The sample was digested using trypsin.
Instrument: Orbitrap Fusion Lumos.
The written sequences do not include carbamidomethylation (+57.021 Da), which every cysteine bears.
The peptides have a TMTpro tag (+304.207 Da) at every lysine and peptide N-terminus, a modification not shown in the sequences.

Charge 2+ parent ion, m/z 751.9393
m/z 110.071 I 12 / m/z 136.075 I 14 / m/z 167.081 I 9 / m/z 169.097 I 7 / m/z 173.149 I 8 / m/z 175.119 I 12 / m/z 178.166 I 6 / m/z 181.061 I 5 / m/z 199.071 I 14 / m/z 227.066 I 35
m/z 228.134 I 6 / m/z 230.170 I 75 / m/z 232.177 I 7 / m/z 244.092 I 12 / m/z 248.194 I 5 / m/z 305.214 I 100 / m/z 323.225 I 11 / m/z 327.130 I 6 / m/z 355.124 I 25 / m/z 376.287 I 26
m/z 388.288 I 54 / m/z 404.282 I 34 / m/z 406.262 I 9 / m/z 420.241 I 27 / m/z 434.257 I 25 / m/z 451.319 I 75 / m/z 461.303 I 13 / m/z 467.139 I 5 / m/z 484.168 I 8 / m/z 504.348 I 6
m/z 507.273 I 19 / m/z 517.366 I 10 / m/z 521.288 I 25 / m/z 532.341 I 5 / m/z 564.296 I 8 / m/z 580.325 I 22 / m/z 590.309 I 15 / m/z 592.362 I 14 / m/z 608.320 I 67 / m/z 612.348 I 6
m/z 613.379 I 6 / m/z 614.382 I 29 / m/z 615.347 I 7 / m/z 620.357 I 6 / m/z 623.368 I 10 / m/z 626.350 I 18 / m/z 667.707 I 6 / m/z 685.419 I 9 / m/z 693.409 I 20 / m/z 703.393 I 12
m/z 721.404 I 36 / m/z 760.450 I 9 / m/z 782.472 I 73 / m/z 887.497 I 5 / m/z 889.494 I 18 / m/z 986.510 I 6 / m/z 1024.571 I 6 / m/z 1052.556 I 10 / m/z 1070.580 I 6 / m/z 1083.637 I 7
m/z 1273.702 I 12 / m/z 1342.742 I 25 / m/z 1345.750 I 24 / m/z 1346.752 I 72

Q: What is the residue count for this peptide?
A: Peptide length = 8 residues.

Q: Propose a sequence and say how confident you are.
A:
1. DSTLPAYK	99%

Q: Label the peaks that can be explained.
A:
m/z 305.214: intact tag
m/z 451.319: y(1)
m/z 782.472: y(4)
m/z 608.320: b(3)
m/z 721.404: b(4)
m/z 614.382: y(2)
m/z 420.241: b(1)
m/z 580.325: a(3)
m/z 693.409: a(4)
m/z 507.273: b(2)
m/z 889.494: b(6)
m/z 590.309: b(3)-H2O
m/z 136.075: immonium Y
m/z 703.393: b(4)-H2O
m/z 1052.556: b(7)
m/z 685.419: y(3)
m/z 1083.637: y(7)

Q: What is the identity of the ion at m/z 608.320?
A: The identity of the m/z 608.320 peak is b(3): the first 3 residues (DST), charge 1+.

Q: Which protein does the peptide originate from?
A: Large ribosomal subunit protein uL3m (Mrpl3, Q99N95), residues 301 to 308.

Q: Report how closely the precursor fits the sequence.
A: By calculation the m/z is 751.9391, which means an error of +0.2 ppm.

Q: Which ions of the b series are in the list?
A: b1, b2, b3, b4, b6 and b7.